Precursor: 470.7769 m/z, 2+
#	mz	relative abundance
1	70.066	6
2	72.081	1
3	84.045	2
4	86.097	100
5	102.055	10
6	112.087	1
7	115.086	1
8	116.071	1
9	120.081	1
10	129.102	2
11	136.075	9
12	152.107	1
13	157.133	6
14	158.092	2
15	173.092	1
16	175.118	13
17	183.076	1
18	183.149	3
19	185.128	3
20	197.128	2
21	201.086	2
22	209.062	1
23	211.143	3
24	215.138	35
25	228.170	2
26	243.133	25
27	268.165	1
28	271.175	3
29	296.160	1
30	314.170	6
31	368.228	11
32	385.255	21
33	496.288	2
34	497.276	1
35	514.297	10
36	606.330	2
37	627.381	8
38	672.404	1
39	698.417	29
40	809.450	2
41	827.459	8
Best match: LEALEPLR
Posterior probability: 55%
Also possible: LELAEPLR (confidence 20%); none of these (confidence 25%)
These differ by one swap of neighbours.
Explained peaks, assuming the first: y1 +R (175.12); y3 +PL (385.26); y4 +E (514.30); y5 +L (627.38); y6 +A (698.42); y7 +E (827.46); b2 +LE (243.13); b3 +A (314.17); y1-NH3 (158.09); y2-NH3 (271.18); y3-NH3 (368.23); y4-H2O (496.29); y7-H2O (809.45); b3-H2O (296.16); a2 (215.14); internal AL-CO (157.13); internal EA-CO (173.09); internal EA-H2O (183.08); internal PL-CO (183.15); internal AL (185.13); internal EA (201.09); internal PL (211.14); Imm-P (70.07); Imm-E-H2O (84.05); Imm-L/I (86.10); Imm-E (102.06); Imm-R-NH3 (112.09)

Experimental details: The biological material was derived from Mus musculus. The sample: extract: DDX6 immunoprecipitation. Cleaved with trypsin. Setup: Q Exactive HF, HCD.